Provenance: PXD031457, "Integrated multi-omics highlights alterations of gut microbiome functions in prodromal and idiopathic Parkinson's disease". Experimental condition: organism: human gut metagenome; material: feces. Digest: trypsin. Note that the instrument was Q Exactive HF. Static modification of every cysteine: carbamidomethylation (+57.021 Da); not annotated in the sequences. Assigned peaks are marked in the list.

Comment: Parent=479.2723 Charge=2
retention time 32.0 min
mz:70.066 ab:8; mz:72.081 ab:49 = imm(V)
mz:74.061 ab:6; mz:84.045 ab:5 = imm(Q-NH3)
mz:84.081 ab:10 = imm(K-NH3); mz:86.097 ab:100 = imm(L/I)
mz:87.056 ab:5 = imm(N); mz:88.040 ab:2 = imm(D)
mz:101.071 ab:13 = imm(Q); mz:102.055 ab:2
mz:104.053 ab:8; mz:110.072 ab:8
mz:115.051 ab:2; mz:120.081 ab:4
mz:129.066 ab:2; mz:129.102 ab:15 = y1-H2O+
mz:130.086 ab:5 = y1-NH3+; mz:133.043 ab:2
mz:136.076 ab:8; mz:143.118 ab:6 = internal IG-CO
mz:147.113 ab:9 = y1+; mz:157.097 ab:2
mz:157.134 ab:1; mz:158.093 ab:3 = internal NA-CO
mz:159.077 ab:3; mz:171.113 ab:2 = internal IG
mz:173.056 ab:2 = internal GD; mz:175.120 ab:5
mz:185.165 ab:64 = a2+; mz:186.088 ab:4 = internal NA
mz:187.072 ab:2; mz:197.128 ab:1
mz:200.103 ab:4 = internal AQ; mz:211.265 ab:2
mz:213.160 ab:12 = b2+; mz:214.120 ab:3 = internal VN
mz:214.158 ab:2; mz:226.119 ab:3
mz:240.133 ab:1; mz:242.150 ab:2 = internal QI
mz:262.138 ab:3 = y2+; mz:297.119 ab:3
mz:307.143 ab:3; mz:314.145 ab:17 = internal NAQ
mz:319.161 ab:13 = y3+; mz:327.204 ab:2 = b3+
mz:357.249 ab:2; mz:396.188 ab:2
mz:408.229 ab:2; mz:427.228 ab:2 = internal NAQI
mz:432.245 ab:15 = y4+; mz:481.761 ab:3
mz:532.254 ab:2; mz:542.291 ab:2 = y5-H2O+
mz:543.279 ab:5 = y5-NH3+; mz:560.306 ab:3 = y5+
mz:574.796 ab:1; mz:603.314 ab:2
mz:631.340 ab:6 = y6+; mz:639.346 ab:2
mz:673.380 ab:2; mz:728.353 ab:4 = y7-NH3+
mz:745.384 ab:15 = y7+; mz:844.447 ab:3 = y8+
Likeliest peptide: LVNAQIGDK (0.99)
Mods: none
Elemental formula: C41H72N12O14
Precursor mass error: +1.0 ppm
Intensity explained: 81%
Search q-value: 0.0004
Neutral mass: 956.530 Da